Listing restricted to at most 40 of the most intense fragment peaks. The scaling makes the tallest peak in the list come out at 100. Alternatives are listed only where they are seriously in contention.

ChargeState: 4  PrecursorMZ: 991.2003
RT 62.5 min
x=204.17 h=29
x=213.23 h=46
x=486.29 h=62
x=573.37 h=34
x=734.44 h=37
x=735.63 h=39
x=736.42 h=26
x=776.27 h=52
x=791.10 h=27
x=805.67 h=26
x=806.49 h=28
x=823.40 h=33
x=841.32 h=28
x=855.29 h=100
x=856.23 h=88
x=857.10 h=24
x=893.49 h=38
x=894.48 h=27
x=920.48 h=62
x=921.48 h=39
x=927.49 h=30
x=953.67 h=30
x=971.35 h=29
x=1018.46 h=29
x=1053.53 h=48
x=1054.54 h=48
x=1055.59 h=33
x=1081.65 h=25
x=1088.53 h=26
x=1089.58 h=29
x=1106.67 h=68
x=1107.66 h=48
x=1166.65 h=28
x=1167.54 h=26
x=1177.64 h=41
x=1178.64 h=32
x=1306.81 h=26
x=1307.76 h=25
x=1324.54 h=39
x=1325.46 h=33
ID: ASPM(+15.99)PVHASLHAPSPLVPVEGSAC(+57.02)DSNALC(+57.02)C(+57.02)C(+57.02)SPNAGK [0.90]
Mods: oxidation on M4, carbamidomethylation on C24, carbamidomethylation on C30, carbamidomethylation on C31 and carbamidomethylation on C32
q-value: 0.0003
Peak labels: {"204.17": "y2", "486.29": "y5", "573.37": "y6", "893.49": "y8", "1053.53": "y9", "1166.65": "y10", "805.67": "b16(2+)", "855.29": "b17(2+)", "1089.58": "b22(2+)", "1167.54": "y10 iso1"}

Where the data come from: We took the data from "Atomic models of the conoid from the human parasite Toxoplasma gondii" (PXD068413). The sample analysed here came from Toxoplasma gondii. Digested with trypsin. Acquisition instrument: Orbitrap Eclipse. Fragment tolerance: 0.5 m/z.